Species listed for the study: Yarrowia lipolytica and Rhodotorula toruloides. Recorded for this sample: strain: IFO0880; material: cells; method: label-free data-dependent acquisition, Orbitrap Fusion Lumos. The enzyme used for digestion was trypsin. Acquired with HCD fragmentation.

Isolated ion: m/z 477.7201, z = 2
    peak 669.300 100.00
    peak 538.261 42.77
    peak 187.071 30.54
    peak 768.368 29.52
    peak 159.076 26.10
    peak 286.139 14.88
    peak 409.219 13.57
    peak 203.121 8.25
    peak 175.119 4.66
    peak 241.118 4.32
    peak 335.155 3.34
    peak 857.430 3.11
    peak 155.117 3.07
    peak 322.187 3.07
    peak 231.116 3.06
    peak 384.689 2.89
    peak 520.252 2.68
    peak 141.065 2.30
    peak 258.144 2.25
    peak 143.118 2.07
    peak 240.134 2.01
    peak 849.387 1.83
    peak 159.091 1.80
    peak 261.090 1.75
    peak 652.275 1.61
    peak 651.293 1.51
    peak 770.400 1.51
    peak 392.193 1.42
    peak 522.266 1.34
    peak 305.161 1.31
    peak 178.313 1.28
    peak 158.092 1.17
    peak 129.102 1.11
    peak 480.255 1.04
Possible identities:
- DAVMESFR (confidence 0.99)
Mods: none
Theoretical neutral mass: 953.4277 Da
Matched intensity: 92%
Cleavages seen: 6 of 7
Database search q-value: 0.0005
Observed mass: 953.426 Da
Order taken from the database: D1-A2
Peak labels: 158.092 y1-NH3, 159.076 a2, 175.119 y1, 187.071 b2, 203.121 internal-VM-CO, 231.116 internal-VM, 258.144 a3, 261.090 internal-ME, 286.139 b3, 305.161 y2-NH3, 322.187 y2, 335.155 y5++, 384.689 y6++, 392.193 y3-NH3, 409.219 y3, 520.252 y4-H2O, 538.261 y4, 651.293 y5-H2O, 652.275 y5-NH3, 669.300 y5, 768.368 y6